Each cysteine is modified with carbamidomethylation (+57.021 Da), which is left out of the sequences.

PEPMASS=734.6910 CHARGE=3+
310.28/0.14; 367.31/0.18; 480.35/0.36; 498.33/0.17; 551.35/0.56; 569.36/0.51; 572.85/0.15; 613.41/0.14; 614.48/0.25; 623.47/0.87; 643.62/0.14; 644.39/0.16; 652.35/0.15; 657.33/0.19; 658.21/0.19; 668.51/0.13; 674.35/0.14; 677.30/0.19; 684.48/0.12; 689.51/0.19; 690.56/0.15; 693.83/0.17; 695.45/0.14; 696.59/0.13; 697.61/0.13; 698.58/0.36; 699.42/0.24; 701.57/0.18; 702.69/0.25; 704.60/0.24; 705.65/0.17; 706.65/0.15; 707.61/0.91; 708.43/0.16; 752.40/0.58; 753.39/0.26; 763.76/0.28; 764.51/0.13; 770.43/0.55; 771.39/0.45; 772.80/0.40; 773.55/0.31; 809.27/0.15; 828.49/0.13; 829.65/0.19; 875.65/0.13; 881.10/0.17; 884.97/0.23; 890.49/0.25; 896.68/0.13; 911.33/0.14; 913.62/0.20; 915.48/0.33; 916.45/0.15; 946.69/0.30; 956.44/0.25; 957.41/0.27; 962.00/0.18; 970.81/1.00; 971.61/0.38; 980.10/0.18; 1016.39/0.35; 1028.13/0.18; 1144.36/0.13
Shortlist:
#1 GWGDQLIWTQTYEEALYK with an M+1 precursor	fair, 75%
#2 GWGDQ(deam)LIWTQTYEEALYK	speculative, 15%
#3 something else	speculative, 10%
Deamidation and a 13C precursor both add about 1 Da.
From protein: Anterior gradient protein 2 homolog (AGR2, O95994)
Protein positions: 47-64
Measured neutral mass: 2201.051 Da (M+1 peak)
Annotated peaks under the best match:
310.28/0.14 <y2>; 367.31/0.18 <unassigned>; 480.35/0.36 <unassigned>; 498.33/0.17 <unassigned>; 551.35/0.56 <unassigned>; 569.36/0.51 <unassigned>; 572.85/0.15 <y9++>; 613.41/0.14 <unassigned>; 614.48/0.25 <unassigned>; 623.47/0.87 <y10++ or y5>; 643.62/0.14 <unassigned>; 644.39/0.16 <unassigned>; 652.35/0.15 <unassigned>; 657.33/0.19 <b6>; 658.21/0.19 <unassigned>; 668.51/0.13 <unassigned>; 674.35/0.14 <unassigned>; 677.30/0.19 <unassigned>; 684.48/0.12 <unassigned>; 689.51/0.19 <unassigned>; 690.56/0.15 <unassigned>; 693.83/0.17 <unassigned>; 695.45/0.14 <unassigned>; 696.59/0.13 <unassigned>; 697.61/0.13 <unassigned>; 698.58/0.36 <unassigned>; 699.42/0.24 <unassigned>; 701.57/0.18 <unassigned>; 702.69/0.25 <unassigned>; 704.60/0.24 <unassigned>; 705.65/0.17 <unassigned>; 706.65/0.15 <unassigned>; 707.61/0.91 <unassigned>; 708.43/0.16 <unassigned>; 752.40/0.58 <y6>; 753.39/0.26 <unassigned>; 763.76/0.28 <unassigned>; 764.51/0.13 <unassigned>; 770.43/0.55 <b7>; 771.39/0.45 <unassigned>; 772.80/0.40 <y12++>; 773.55/0.31 <unassigned>; 809.27/0.15 <unassigned>; 828.49/0.13 <unassigned>; 829.65/0.19 <y13++>; 875.65/0.13 <unassigned>; 881.10/0.17 <b15-H2O++>; 884.97/0.23 <unassigned>; 890.49/0.25 <unassigned>; 896.68/0.13 <unassigned>; 911.33/0.14 <unassigned>; 913.62/0.20 <unassigned>; 915.48/0.33 <y7>; 916.45/0.15 <y7 iso1>; 946.69/0.30 <b16++>; 956.44/0.25 <b8>; 957.41/0.27 <unassigned>; 962.00/0.18 <unassigned>; 970.81/1.00 <unassigned>; 971.61/0.38 <unassigned>; 980.10/0.18 <unassigned>; 1016.39/0.35 <y8>; 1028.13/0.18 <b17++>; 1144.36/0.13 <unassigned>

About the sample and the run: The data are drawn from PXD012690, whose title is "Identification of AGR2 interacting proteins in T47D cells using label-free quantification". Organism(s): Homo sapiens. Sample details: strain: T47D; material: cell lysate pull-down eluate; medium: DMEM high glucose with 10% fetal bovine serum. Cleaved with trypsin. Acquired on LTQ Orbitrap Velos with CID. Expect fragment mass errors of up to 0.5 m/z.